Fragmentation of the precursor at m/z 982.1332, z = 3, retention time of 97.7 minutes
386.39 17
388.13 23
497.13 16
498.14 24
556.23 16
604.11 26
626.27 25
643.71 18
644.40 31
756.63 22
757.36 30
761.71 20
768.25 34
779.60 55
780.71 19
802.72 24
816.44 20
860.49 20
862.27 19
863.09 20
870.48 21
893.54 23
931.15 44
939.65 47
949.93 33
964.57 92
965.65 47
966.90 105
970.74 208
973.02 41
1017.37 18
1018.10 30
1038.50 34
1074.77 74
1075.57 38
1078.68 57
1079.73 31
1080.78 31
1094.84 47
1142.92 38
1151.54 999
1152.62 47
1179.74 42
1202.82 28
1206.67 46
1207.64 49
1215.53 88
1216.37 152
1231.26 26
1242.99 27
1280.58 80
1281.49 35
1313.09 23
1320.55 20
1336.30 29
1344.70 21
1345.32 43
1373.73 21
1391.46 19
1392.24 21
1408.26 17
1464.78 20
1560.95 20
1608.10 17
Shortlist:
* QQEEEPEIDVWELLKNANPNEYEK [90%]
Modified residues: none
Elemental formula: C129H194N32O47
Mass error: +0.1 ppm
Bond coverage: 10 of 23
Neutral mass: 2943.378 Da
Residues whose order the peaks leave open: P6-E7, I8-L14, P19-K24
Labelled peaks:
386.39 17 b3
388.13 23 n/a
497.13 16 n/a
498.14 24 n/a
556.23 16 n/a
604.11 26 y10^2
626.27 25 n/a
643.71 18 n/a
644.40 31 b5
756.63 22 n/a
757.36 30 n/a
761.71 20 n/a
768.25 34 n/a
779.60 55 y6
780.71 19 y6 isotope
802.72 24 n/a
816.44 20 n/a
860.49 20 n/a
862.27 19 n/a
863.09 20 n/a
870.48 21 b7
893.54 23 y7
931.15 44 n/a
939.65 47 n/a
949.93 33 n/a
964.57 92 y8
965.65 47 n/a
966.90 105 n/a
970.74 208 n/a
973.02 41 n/a
1017.37 18 n/a
1018.10 30 n/a
1038.50 34 n/a
1074.77 74 n/a
1075.57 38 n/a
1078.68 57 y9
1079.73 31 y9 isotope
1080.78 31 n/a
1094.84 47 n/a
1142.92 38 n/a
1151.54 999 y19^2
1152.62 47 n/a
1179.74 42 b10-H2O
1202.82 28 n/a
1206.67 46 y10
1207.64 49 n/a
1215.53 88 y20^2
1216.37 152 n/a
1231.26 26 n/a
1242.99 27 n/a
1280.58 80 n/a
1281.49 35 n/a
1313.09 23 n/a
1320.55 20 n/a
1336.30 29 n/a
1344.70 21 y22^2
1345.32 43 n/a
1373.73 21 n/a
1391.46 19 n/a
1392.24 21 n/a
1408.26 17 n/a
1464.78 20 n/a
1560.95 20 n/a
1608.10 17 n/a

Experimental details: Protease for the digest: trypsin. Fragment masses are of low resolution, good to about 0.5 m/z.